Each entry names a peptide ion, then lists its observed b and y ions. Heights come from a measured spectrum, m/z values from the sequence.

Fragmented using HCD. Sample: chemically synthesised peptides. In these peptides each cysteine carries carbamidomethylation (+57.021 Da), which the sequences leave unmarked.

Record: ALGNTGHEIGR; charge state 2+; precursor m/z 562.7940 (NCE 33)
175.119 233 y1+
185.128 190 b2+
232.140 177 y2+
306.167 83 y5++
345.224 144 y3+
442.223 178 y8++
470.733 649 y9++
474.267 179 y4+
527.275 336 y10++
611.326 157 y5+
668.347 434 y6+
769.395 318 y7+
883.438 184 y8+
940.460 999 y9+

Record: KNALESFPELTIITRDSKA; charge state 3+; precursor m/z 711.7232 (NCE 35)
218.150 67 y2+
305.182 161 y3+
314.182 49 b3+
395.725 51 y7++
420.209 18 y4+
427.266 84 b4+
444.235 39 b8++
452.267 66 y8++
502.790 81 y9++
508.756 34 b9++
556.309 116 b5+
559.332 41 y10++
565.298 38 b10++
576.310 82 y5+
615.822 52 b11++
643.341 122 b6+
672.380 166 y12++
677.358 348 y6+
745.914 29 y13++
789.430 46 y14++
790.442 999 y7+
903.526 346 y8+
910.494 22 y16++
914.994 44 b16++
1003.034 24 y18++
1004.573 409 y9+
1016.505 262 b9+
1117.658 140 y10+
1129.589 47 b10+
1230.636 38 b11+
1246.700 49 y11+
1343.753 107 y12+

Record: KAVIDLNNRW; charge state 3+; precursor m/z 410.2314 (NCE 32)
200.139 121 b2+
205.097 243 y1+
299.208 466 b3+
361.198 217 y2+
412.292 396 b4+
475.241 530 y3+
527.319 768 b5+
589.284 999 y4+
702.368 113 y5+
817.395 91 y6+

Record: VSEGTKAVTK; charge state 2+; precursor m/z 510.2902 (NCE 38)
147.113 999 y1+
187.108 427 b2+
248.160 190 y2+
347.229 60 y3+
352.719 137 y7++
417.240 131 y8++
418.266 153 y4+
460.756 581 y9++
546.361 68 y5+
647.409 51 y6+
673.352 187 b7+
704.430 430 y7+
772.420 92 b8+
833.473 205 y8+
920.505 341 y9+

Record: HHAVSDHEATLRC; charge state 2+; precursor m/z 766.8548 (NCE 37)
179.048 179 y1+
275.125 999 b2+
620.318 194 y5+
698.325 230 y12++
886.420 672 y7+
1001.447 208 y8+
1088.479 428 y9+
1187.547 409 y10+
1258.584 822 y11+

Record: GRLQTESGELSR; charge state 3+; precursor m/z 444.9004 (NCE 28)
175.119 154 y1+
228.140 30 b4++
262.151 212 y2+
278.664 35 b5++
324.669 41 y6++
327.214 24 b3+
343.185 30 b6++
375.235 485 y3+
386.701 20 b7++
455.272 250 b4+
504.278 185 y4+
556.320 267 b5+
561.299 527 y5+
648.331 999 y6+
685.363 348 b6+
777.374 78 y7+
878.421 26 y8+